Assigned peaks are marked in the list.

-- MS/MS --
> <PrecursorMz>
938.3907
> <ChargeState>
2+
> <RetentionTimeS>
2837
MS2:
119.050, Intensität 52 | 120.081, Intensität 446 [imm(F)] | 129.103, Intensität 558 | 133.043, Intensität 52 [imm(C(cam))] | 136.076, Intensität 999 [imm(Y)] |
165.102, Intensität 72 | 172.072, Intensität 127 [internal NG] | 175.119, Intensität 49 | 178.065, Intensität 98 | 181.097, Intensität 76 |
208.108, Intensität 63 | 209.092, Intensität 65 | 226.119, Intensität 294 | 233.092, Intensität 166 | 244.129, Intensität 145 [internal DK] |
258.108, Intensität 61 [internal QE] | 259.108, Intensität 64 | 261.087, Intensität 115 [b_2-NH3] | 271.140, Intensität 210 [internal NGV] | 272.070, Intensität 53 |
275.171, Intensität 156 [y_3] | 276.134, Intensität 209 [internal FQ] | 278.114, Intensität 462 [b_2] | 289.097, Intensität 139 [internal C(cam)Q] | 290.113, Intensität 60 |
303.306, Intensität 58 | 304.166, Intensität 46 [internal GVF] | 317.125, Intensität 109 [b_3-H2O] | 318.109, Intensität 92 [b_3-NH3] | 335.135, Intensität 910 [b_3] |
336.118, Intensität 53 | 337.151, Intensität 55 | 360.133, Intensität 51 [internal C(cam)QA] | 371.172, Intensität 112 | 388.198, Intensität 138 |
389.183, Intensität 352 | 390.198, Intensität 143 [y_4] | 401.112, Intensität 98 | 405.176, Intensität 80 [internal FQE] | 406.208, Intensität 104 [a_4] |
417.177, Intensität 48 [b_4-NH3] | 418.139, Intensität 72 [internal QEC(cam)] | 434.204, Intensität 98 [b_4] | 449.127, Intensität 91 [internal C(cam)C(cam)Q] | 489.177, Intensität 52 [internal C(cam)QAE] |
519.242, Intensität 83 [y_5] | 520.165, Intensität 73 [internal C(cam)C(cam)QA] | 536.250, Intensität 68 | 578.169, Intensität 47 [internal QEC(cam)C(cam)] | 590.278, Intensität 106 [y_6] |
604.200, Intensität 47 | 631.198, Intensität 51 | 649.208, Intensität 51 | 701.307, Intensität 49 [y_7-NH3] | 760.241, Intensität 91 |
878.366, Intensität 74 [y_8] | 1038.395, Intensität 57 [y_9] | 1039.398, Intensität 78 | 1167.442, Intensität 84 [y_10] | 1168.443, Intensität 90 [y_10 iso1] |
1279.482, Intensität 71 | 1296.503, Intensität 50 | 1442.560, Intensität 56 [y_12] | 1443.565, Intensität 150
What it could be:
* YNGVFQEC(cam)C(cam)QAEDKGA [99%]
PTMs: carbamidomethylation on C8 and carbamidomethylation on C9
Elemental formula: C77H114N22O29S2
Calculated mass: 1874.7563 Da
Intensity explained: 64%
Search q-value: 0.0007
Protein's organism: Bos taurus
Measured neutral mass: 1874.767 Da

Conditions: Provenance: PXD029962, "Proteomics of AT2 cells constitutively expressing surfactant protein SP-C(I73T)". The sample is from Mus musculus. Sample details: strain: C57BL/6J; material: isolated lung alveolar type 2 cells; genotype: Sftpc I73T knock-in with Emc3 deletion in AT2 cells (I73T/CreERT;Emc3 flox/flox). The protease used was trypsin. Mass spectrometer: Q Exactive HF. Fragmentation method: HCD.